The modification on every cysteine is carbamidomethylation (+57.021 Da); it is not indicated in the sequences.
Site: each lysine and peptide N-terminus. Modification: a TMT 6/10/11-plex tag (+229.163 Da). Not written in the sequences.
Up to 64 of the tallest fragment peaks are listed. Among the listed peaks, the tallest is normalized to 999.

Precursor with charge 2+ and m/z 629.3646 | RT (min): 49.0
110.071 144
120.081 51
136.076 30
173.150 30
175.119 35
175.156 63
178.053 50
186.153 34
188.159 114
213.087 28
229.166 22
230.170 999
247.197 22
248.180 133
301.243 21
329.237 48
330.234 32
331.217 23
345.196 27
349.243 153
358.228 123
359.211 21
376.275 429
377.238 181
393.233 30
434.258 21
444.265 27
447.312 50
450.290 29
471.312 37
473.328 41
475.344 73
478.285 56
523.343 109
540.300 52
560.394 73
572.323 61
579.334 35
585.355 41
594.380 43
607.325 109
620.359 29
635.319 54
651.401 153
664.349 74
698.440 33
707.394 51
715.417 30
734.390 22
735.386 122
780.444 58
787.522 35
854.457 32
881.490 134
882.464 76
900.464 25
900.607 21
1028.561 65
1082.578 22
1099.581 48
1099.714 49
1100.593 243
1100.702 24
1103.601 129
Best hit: FTEGAFK
Estimated confidence: firm, 99%
Runners-up: none found
Modified residues: only the fixed ones
Molecular formula: C54[13C]8H94N10[15N]2O15
Precursor error: -1.9 ppm
Matched intensity: 54%
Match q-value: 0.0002
Precursor neutral mass: 1256.715 Da
Peak identities: y1 = 376.28, y2 = 523.34, y3 = 594.38, y4 = 651.40, y5 = 780.44, y6 = 881.49, b1 = 377.24, b2 = 478.29, b3 = 607.33, b4 = 664.35, b5 = 735.39, a1 = 349.24, a2 = 450.29, a3 = 579.33, a5 = 707.39, p-H2O++ = 620.36, immonium F = 120.08, tag ion = 230.17

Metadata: The protease used was trypsin.